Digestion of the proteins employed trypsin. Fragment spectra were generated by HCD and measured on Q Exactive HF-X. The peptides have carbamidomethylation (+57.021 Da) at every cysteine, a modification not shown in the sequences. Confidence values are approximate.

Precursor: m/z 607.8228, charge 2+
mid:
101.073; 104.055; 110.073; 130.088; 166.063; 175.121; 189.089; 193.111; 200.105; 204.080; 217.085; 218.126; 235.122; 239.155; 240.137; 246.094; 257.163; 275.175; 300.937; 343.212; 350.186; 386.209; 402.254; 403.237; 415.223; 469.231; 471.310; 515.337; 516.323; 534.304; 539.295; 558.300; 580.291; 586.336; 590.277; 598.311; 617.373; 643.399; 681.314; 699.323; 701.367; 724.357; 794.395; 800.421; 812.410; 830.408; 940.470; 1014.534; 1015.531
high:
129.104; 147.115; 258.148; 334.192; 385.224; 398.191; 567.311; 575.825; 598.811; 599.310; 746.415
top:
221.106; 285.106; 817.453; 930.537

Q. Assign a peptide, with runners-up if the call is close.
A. M[+15.9949]HLAETIQQK (confidence 99%)

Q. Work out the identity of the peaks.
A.
b2 285.106
y7 817.453
b2-CH4SO 221.106
y8 930.537
b3 398.191
y1-H2O 129.104
p-CH4SO^2+ 575.825
y2-NH3 258.148
b3-CH4SO 334.192
p-NH3^2+ 599.310
y1 147.115
y3-H2O 385.224
y6 746.415
y3-NH3 386.209
imm(Q) 101.073
imm(H) 110.073
y9^2+ 534.304
y5 617.373
y3 403.237
y2 275.175
y2-H2O 257.163
b7-H2O 794.395
imm(M) 104.055
y1-NH3 130.088
b6 699.323
b4 469.231
b6-H2O 681.314
b8 940.470
y4 516.323
b7 812.410
internal LAET 415.223
y7-NH3 800.421

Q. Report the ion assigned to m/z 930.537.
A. That peak, m/z 930.537, is y8: the last 8 residues (LAETIQQK), charge 1+.

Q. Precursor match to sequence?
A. Since the calculated m/z is 607.8135, the error works out to +15.3 ppm.

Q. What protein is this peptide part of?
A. DUF2785 domain-containing protein (CNY62_05780, A0A291BXL7, Brochothrix thermosphacta), residues 20 to 29 (other genes whose proteins hold it: 1).

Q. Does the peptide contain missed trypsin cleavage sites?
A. Zero.